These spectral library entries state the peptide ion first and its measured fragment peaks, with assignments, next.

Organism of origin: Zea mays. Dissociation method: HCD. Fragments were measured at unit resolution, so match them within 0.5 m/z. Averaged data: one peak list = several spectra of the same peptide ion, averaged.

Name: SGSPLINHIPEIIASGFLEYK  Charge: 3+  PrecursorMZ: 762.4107
129.53(0.07)
145.09(0.12) b2
147.18(0.07) y1
183.22(0.08)
185.14(0.07)
199.20(0.14)
211.21(0.07) y3-H2O++
232.16(0.08) b3
235.16(0.08)
252.14(0.11)
292.17(0.10) y2-H2O
310.28(0.28) y2
311.22(0.07)
340.25(0.20)
365.33(0.25)
421.31(0.12) y3-H2O
439.33(0.12) y3
458.01(0.22) y8++
478.37(0.12)
500.47(0.07)
514.56(0.14) y9++
534.47(0.08) y4-H2O
552.39(0.11) y4
554.43(0.09)
555.45(0.08) b6
564.62(0.08) b11-H2O++
573.48(0.14) b11++
575.43(0.22)
591.43(0.09)
605.43(0.09)
616.07(0.07)
630.03(0.11) b12++
667.47(0.11)
668.48(0.07)
684.15(0.08) y12++
688.51(0.31)
689.52(0.10)
699.49(0.08) y5
756.50(0.29) y6
757.47(0.13) y6 isotope
766.58(0.11)
806.49(0.16) b8
843.54(0.60) y7
844.52(0.18) y7 isotope
879.65(0.09)
880.64(0.08)
891.66(0.09)
902.55(0.07) b9-NH3
914.59(1.00) y8
915.59(0.36) y8 isotope
916.57(0.07)
919.52(0.38) b9
920.57(0.15) b9 isotope
1027.69(0.55) y9
1028.62(0.22) y9 isotope
1140.72(0.15) y10
1141.67(0.07) y10 isotope
1145.68(0.28) b11
1146.71(0.13) b11 isotope
1210.63(0.08)
1258.77(0.21) b12
1259.76(0.11) b12 isotope
1366.84(0.34) y12
1367.84(0.22) y12 isotope
Estimated confidence: 99%